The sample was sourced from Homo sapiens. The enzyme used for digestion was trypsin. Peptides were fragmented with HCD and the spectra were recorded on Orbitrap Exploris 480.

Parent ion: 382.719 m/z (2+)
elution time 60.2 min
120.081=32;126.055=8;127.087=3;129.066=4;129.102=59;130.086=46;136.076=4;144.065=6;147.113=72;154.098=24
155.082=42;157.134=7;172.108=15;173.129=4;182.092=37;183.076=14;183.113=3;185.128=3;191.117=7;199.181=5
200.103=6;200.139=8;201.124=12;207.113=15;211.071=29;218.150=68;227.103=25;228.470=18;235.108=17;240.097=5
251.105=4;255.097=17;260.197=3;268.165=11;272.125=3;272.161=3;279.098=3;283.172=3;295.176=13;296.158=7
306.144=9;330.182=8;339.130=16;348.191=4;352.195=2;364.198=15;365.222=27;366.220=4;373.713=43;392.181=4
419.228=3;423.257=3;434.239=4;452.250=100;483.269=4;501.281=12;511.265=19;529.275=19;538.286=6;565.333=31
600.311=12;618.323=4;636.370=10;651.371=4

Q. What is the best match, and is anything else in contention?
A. QAISFAK
Estimated probability: 99%

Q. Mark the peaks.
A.
- 452.250: y(4)
- 147.113: y(1)
- 218.150: y(2)
- 129.102: y(1)-H2O
- 130.086: y(1)-NH3
- 373.713: parent-H2O 2+
- 182.092: b(2)-H2O
- 120.081: immonium F
- 565.333: y(5)
- 365.222: y(3)
- 529.275: b(5)-H2O
- 235.108: internal-SF
- 172.108: a(2)
- 207.113: internal-SF-CO
- 183.076: b(2)-NH3
- 295.176: b(3)-H2O
- 201.124: y(2)-NH3
- 600.311: b(6)-H2O
- 636.370: y(6)
- 306.144: internal-SFA
- 200.139: y(2)-H2O
- 157.134: internal-AI-CO
- 296.158: b(3)-NH3
- 200.103: b(2)
- 618.323: b(6)
- 434.239: y(4)-H2O
- 348.191: y(3)-NH3
- 419.228: internal-AISF
- 272.161: internal-AIS
- 185.128: internal-AI
- 283.172: y(5) 2+